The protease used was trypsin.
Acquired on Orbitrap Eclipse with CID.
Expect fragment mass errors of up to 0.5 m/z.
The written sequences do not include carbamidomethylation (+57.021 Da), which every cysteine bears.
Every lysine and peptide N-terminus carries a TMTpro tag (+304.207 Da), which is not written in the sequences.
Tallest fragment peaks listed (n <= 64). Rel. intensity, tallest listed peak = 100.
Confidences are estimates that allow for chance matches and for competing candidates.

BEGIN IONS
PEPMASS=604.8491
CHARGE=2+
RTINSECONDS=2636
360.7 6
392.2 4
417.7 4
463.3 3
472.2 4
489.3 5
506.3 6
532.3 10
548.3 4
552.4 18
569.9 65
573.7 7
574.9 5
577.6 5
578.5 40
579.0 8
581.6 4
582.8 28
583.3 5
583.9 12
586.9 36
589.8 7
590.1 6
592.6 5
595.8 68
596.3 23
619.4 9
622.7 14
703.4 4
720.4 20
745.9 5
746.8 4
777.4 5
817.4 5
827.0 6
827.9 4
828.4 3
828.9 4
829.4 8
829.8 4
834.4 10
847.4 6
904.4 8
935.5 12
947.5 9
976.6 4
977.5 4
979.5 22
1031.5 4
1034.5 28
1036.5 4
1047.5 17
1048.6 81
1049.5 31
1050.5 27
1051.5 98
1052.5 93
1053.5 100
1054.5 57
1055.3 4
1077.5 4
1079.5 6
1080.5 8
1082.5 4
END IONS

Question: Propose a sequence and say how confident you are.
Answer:
1. GTGTVGGLSR, high, 98%

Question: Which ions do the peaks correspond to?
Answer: b2+ at 463.3 | y5-NH3+ at 472.2 | y5+ at 489.3 | precursor-H2O++ at 595.8 | b5+ at 720.4 | b6+ at 777.4 | y9-H2O+ at 829.4 | b7+ at 834.4 | y9+ at 847.4 | b8+ at 947.5 | b9+ at 1034.5

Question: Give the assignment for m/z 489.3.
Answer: Identity of m/z 489.3: y5+ - the last 5 residues (GGLSR), charge 1+.